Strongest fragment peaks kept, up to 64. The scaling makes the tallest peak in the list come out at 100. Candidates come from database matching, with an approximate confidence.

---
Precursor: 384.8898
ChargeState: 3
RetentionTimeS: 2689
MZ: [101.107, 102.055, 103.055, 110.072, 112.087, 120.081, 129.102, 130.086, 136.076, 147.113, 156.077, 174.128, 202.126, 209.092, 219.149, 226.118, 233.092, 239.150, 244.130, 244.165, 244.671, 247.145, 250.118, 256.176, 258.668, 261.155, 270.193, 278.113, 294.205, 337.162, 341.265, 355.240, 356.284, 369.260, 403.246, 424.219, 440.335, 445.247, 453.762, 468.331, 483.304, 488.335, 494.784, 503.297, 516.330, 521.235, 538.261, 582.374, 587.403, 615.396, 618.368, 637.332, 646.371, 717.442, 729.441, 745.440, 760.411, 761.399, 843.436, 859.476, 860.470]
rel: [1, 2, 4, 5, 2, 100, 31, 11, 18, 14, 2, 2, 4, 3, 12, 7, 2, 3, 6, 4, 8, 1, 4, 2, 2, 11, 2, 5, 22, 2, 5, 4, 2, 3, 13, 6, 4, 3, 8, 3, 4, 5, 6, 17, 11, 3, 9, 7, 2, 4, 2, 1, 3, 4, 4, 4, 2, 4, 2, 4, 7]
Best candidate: FVRLVNYNK - 0.99
Elemental formula: C54H85N15O13
Calculated monoisotopic mass: 1151.6451 Da
Precursor mass error: +2.1 ppm
Explained intensity: 73%
Cleavages seen: 8 of 8
Neutral mass: 1151.648 Da
Explained peaks: {"147.113": "y1 +K", "261.155": "y2 +N", "424.219": "y3 +Y", "538.261": "y4 +N", "637.332": "y5 +V", "453.762": "y7^2+ +RL", "503.297": "y8^2+ +V", "247.145": "b2 +FV", "403.246": "b3 +R", "202.126": "b3^2+", "516.330": "b4 +L", "258.668": "b4^2+", "615.396": "b5 +V", "729.441": "b6 +N", "129.102": "y1-H2O", "130.086": "y1-NH3", "244.130": "y2-NH3", "521.235": "y4-NH3", "445.247": "y7-NH3^2+", "494.784": "y8-NH3^2+", "219.149": "a2", "488.335": "a4", "587.403": "a5", "250.118": "int NY-CO", "256.176": "int VR", "270.193": "int RL", "278.113": "int NY", "369.260": "int VRL", "468.331": "int VRLV", "483.304": "int RLVN", "101.107": "immonium K", "112.087": "immonium R-NH3", "120.081": "immonium F", "136.076": "immonium Y"}

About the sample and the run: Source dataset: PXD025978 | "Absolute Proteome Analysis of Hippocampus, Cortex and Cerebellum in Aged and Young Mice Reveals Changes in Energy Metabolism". Biological source: Mus musculus. Experimental condition: strain: C57BL/10J; extract: SDS lysate, MED FASP LysC and trypsin digest. The protein sample was treated with trypsin for digestion. Run on Q Exactive HF, fragmented with HCD.